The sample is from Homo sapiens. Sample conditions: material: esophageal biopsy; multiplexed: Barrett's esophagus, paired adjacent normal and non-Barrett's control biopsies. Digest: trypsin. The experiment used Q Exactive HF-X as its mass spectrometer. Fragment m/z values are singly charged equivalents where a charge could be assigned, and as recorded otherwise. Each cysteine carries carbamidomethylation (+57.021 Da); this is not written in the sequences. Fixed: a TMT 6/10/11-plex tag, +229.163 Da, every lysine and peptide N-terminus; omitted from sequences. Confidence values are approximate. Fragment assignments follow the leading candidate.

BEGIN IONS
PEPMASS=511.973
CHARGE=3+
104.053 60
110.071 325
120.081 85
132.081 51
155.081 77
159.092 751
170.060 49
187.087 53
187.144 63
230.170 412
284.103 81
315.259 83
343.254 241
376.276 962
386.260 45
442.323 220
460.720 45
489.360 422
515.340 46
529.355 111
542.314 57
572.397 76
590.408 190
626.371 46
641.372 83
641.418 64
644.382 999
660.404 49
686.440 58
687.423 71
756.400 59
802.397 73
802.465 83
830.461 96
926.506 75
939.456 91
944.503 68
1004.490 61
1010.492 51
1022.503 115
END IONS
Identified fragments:
- 376.276: y1
- 489.360: y2
- 590.408: y3
- 343.254: b1
- 442.323: b2
- 529.355: b3
- 644.382: b4
- 830.461: b5
- 944.503: b6
- 572.397: y3-H2O
- 686.440: y4-H2O
- 687.423: y4-NH3
- 626.371: b4-H2O
- 315.259: a1
- 802.465: a5
- 159.092: imm W
- 230.170: intact tag
Suggested sequence: LVSDWNTLK
Estimated probability: 99%
PTMs: only the fixed ones | Formula: C65[13C]8H118N14[15N]2O19 | Monoisotopic mass: 1532.8968 Da | Share of listed intensity explained: 74% | Bond coverage: 8 of 8 | Measured neutral mass: 1532.897 Da